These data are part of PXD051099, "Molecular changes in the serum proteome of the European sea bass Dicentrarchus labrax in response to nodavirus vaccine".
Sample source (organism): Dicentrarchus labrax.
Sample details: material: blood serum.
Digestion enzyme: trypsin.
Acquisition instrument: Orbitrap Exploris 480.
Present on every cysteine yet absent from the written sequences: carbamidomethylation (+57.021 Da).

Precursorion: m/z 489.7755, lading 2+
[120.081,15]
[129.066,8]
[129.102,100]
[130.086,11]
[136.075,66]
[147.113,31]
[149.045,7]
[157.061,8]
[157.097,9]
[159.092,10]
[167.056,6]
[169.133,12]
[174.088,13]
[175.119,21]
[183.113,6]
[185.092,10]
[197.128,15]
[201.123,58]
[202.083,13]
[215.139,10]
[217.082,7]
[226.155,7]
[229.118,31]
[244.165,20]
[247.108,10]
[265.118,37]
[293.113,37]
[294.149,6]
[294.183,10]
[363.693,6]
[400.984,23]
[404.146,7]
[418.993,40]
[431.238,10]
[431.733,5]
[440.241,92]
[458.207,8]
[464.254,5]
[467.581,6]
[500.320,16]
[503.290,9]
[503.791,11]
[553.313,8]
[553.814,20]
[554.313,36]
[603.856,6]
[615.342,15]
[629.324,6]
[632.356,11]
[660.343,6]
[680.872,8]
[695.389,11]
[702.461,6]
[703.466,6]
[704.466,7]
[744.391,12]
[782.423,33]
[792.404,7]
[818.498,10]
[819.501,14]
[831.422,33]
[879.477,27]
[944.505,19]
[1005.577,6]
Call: VPSCLKFK, strong, 95%
Calculated mass: 977.5368 Da
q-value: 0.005
Assigned peaks:
[120.081,15] Imm-F
[129.066,8] ?
[129.102,100] y1-H2O
[130.086,11] y1-NH3
[136.075,66] ?
[147.113,31] y1
[149.045,7] ?
[157.061,8] ?
[157.097,9] ?
[159.092,10] ?
[167.056,6] ?
[169.133,12] a2
[174.088,13] ?
[175.119,21] ?
[183.113,6] ?
[185.092,10] ?
[197.128,15] b2
[201.123,58] ?
[202.083,13] ?
[215.139,10] ?
[217.082,7] ?
[226.155,7] ?
[229.118,31] ?
[244.165,20] ?
[247.108,10] ?
[265.118,37] ?
[293.113,37] ?
[294.149,6] ?
[294.183,10] y2
[363.693,6] ?
[400.984,23] ?
[404.146,7] ?
[418.993,40] ?
[431.238,10] y7-H2O^2+
[431.733,5] ?
[440.241,92] y7^2+
[458.207,8] internal-PSCL
[464.254,5] ?
[467.581,6] ?
[500.320,16] ?
[503.290,9] ?
[503.791,11] ?
[553.313,8] ?
[553.814,20] ?
[554.313,36] ?
[603.856,6] ?
[615.342,15] ?
[629.324,6] ?
[632.356,11] ?
[660.343,6] ?
[680.872,8] ?
[695.389,11] y5
[702.461,6] ?
[703.466,6] ?
[704.466,7] ?
[744.391,12] ?
[782.423,33] y6
[792.404,7] ?
[818.498,10] ?
[819.501,14] ?
[831.422,33] ?
[879.477,27] y7
[944.505,19] ?
[1005.577,6] ?
Apparently also in the isolation window: VEYELSEDGAKPK, charge 3, m/z 488.91; its peaks: b2 229.118, y2 244.165, y5 500.320, y6 615.342, y7 744.391, y8 831.422, y9 944.505